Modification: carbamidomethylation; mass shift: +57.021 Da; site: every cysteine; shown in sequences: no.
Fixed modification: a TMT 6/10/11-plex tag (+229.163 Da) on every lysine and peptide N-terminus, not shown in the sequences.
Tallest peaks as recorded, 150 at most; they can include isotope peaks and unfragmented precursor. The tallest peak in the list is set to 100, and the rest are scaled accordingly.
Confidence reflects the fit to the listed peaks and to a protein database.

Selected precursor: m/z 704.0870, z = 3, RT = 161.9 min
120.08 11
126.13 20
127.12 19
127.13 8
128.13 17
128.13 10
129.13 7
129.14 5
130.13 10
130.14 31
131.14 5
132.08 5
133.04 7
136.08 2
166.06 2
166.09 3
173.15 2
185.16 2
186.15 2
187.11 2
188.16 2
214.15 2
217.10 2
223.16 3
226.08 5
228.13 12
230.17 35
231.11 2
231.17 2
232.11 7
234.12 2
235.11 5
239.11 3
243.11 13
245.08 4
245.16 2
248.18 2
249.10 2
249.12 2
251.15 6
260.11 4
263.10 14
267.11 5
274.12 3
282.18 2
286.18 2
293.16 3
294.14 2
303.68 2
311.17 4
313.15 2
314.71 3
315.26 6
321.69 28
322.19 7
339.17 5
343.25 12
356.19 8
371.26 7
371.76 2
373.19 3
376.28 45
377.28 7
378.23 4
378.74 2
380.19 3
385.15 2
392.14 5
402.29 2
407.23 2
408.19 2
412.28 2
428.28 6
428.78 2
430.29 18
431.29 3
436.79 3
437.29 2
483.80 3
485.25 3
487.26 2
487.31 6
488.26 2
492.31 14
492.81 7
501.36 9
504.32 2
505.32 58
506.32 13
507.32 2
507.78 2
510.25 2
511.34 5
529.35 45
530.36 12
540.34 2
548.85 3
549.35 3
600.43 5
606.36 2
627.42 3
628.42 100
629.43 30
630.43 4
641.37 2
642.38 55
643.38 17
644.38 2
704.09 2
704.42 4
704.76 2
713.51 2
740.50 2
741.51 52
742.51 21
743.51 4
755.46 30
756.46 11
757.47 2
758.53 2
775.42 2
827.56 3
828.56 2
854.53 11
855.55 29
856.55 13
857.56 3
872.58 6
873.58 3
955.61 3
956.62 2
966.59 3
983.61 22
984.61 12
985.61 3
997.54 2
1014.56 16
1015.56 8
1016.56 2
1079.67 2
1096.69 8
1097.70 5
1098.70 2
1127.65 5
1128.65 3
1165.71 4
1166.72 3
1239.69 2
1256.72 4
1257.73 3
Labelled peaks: reporter at 126.13, reporter at 127.12, reporter at 127.13, reporter at 128.13, reporter at 128.13, reporter at 129.13, reporter at 129.14, reporter at 130.13, reporter at 130.14, reporter at 131.14, imm. C(cam) at 133.04, internal SV at 187.11, internal LH-CO at 223.16, internal LN at 228.13, whole tag at 230.17, whole tag iso1 at 231.17, internal CV-CO at 232.11, internal HE-CO at 239.11, internal NQ at 243.11, internal HE-H2O at 249.10, internal LH at 251.15, internal CV at 260.11, internal HE at 267.11, internal LC at 274.12, internal SVV at 286.18, a1 at 315.26, y3++ at 321.69, y3++ iso1 at 322.19, b1 at 343.25, internal LNQ at 356.19, internal LCV at 373.19, y1 at 376.28, y1 iso1 at 377.28, y4++ at 378.23, y4++ iso1 at 378.74, internal LHE at 380.19, a2 at 402.29, b2-H2O at 412.28, b2 at 430.29, b2 iso1 at 431.29, y2-H2O at 487.31, a3 at 501.36, y2 at 505.32, y2 iso1 at 506.32, y2 iso2 at 507.32, y6++ at 507.78, internal CVLH at 510.25, b3-H2O at 511.34, b3 at 529.35, b3 iso1 at 530.36, a4 at 600.43, b4 at 628.42, b4 iso1 at 629.43, b4 iso2 at 630.43, y3 at 642.38, y3 iso1 at 643.38, y3 iso2 at 644.38, prec+++ at 704.09, prec+++ iso1 at 704.42, prec+++ iso2 at 704.76, a5 at 713.51, b5 at 741.51, b5 iso1 at 742.51, b5 iso2 at 743.51, y4 at 755.46, y4 iso1 at 756.46, y4 iso2 at 757.47, a6 at 827.56, a6 iso1 at 828.56, y5 at 854.53, b6 at 855.55, b6 iso1 at 856.55, b6 iso2 at 857.56, a7 at 955.61, a7 iso1 at 956.62, b7-NH3 at 966.59, b7 at 983.61, b7 iso1 at 984.61, b7 iso2 at 985.61, y6-NH3 at 997.54, y6 at 1014.56, y6 iso1 at 1015.56, y6 iso2 at 1016.56, b8-NH3 at 1079.67, b8 at 1096.69, b8 iso1 at 1097.70, b8 iso2 at 1098.70, y7 at 1127.65, y7 iso1 at 1128.65, b9 at 1256.72, b9 iso1 at 1257.73
Likeliest peptide: LSVVLNQLCVLHEK [near certain, 99%]
Explained intensity: 84% | Cleavages seen: 13 of 13 | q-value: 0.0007 | Protein match: Albumin (ALB, P02768) | Specificity: one end was not made by the enzyme | Residues the ladder does not order: none

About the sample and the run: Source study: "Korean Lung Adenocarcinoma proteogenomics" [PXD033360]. The sample was prepared from Homo sapiens. Experimental condition: material: lung tissue; clinical group: never-smoker lung adenocarcinoma without EGFR or ALK alteration; extract: tryptic peptides, high-pH reversed-phase fraction, global proteome; fraction: 6. Proteins were proteolysed with trypsin. Fragment spectra were generated by HCD and measured on Q Exactive.